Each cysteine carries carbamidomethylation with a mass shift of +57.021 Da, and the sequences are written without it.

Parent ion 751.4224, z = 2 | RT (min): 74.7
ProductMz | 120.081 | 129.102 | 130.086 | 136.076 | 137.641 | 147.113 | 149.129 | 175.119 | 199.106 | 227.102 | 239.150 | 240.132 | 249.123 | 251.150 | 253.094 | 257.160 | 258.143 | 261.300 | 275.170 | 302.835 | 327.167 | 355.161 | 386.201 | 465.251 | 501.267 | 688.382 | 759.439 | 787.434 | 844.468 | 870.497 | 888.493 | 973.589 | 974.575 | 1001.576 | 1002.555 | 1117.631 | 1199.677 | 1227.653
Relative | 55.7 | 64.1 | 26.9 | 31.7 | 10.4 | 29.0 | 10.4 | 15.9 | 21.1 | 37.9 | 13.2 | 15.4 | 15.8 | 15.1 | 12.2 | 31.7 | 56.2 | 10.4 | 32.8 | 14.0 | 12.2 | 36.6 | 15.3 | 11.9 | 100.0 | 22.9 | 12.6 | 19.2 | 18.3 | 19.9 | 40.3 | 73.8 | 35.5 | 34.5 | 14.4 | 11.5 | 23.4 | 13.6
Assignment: REALFAVTIPEQK (almost certain)
Mods: none
Calculated mass: 1500.8300 Da
Intensity explained: 61%
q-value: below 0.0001
Source protein: L-threonine dehydratase (ilvA, B4F1U4)
Protein's organism: Proteus mirabilis
Stretches of unproven order: R1-A6, V7-T8, P10-E11
Peak identities:
147.113: y1
275.170: y2
501.267: y4
688.382: b6
888.493: b8
1001.576: b9
129.102: y1-H2O
130.086: y1-NH3
257.160: y2-H2O
258.143: y2-NH3
386.201: y3-H2O
1199.677: y11-NH3
199.106: internal PE-CO
227.102: internal PE
355.161: internal PEQ
120.081: F immonium

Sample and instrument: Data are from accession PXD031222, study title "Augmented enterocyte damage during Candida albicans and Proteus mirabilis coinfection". Species in the dataset: Candida albicans and Proteus mirabilis HI4320. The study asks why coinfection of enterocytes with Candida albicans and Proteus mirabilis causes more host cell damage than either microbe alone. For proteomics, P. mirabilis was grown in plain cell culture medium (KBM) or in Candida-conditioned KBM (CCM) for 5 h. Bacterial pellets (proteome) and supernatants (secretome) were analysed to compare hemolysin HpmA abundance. Experimental condition: strain: HI4320; medium: KBM cell culture medium; treatment: none (unconditioned medium); time: 5 h. Enzyme used for proteolysis: trypsin. Acquisition was done on Q Exactive HF.